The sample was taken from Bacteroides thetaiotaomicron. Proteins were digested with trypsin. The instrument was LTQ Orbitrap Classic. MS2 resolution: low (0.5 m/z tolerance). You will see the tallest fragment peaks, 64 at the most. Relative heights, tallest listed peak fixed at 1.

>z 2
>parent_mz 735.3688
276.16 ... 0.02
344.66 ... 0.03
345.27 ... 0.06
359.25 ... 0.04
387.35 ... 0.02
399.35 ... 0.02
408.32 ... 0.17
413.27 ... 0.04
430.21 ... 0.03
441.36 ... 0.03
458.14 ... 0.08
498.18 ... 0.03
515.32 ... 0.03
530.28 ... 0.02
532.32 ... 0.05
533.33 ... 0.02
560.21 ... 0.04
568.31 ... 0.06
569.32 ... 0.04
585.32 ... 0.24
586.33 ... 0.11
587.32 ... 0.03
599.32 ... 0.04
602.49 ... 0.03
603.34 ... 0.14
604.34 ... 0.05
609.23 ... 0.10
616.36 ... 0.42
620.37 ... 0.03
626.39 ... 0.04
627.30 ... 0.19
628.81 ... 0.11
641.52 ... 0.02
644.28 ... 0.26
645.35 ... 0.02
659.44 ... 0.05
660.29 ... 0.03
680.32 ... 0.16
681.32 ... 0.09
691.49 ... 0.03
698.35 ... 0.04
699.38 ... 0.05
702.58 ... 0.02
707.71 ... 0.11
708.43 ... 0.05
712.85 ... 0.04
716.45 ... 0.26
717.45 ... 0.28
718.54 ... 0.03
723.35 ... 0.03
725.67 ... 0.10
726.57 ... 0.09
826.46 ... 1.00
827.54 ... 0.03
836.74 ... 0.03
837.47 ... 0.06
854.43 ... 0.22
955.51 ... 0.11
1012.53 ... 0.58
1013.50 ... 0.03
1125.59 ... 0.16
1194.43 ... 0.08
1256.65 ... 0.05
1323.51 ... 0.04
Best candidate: VNMLGEPLPNEEK - 99%
Formula: C63H104N16O22S
Calculated mass: 1468.7232 Da
Error: -0.1 ppm
Matched intensity: 56%
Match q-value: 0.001
Protein: Trigger factor (tig, A0A6I0SFE2)
Position in protein: 84-96
Organism: Bacteroides thetaiotaomicron
Precursor neutral mass: 1468.723 Da
Order taken from the database: V1-N2, P7-L8, P9-E11
What each peak is: 276.16 is y2, 345.27 is b3, 430.21 is a4, 441.36 is b4-NH3, 458.14 is b4, 498.18 is b5-NH3, 515.32 is b5, 599.32 is y5-NH3, 616.36 is y5, 626.39 is b6-H2O, 627.30 is b6-NH3, 628.81 is y11++, 644.28 is b6, 645.35 is b6 13C, 723.35 is b7-H2O, 826.46 is y7, 827.54 is y7 13C, 837.47 is b8-NH3, 854.43 is b8, 955.51 is y8, 1012.53 is y9, 1013.50 is y9 13C, 1125.59 is y10, 1256.65 is y11, 1323.51 is b12